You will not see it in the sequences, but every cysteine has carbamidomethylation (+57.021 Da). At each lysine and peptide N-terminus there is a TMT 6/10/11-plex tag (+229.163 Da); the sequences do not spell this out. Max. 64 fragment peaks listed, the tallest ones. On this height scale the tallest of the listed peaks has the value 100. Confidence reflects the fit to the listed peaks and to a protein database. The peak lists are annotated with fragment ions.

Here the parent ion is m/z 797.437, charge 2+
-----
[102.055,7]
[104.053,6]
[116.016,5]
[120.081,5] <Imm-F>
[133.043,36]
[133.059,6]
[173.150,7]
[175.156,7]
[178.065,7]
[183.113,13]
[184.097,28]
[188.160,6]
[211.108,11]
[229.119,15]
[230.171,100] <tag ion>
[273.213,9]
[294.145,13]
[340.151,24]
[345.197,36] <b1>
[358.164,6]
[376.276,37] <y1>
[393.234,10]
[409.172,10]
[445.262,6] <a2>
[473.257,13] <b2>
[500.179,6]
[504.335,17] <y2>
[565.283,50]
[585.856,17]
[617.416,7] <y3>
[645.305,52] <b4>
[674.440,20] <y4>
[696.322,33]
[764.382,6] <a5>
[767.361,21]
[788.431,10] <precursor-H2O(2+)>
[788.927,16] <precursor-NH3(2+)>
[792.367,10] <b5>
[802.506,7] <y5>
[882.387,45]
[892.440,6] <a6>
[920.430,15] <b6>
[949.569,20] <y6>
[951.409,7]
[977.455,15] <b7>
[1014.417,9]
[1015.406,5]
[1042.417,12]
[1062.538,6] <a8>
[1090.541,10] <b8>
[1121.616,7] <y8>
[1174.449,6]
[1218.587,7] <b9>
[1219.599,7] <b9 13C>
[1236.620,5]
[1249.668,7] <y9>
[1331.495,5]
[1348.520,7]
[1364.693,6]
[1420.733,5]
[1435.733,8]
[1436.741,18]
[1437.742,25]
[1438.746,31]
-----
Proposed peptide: DQGDFQGLQK - 0.99
PTMs: only the fixed ones | Elemental formula: C64[13C]8H114N16[15N]2O22 | Theoretical neutral mass: 1592.8564 Da | Protein: Apolipoprotein B (APOB, A0A8I3S4D1) | Position in protein: 4031-4040

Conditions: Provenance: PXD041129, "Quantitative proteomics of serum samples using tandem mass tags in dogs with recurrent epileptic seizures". The sample is from Canis lupus. Protein cleavage by trypsin. Note that the instrument was Q Exactive.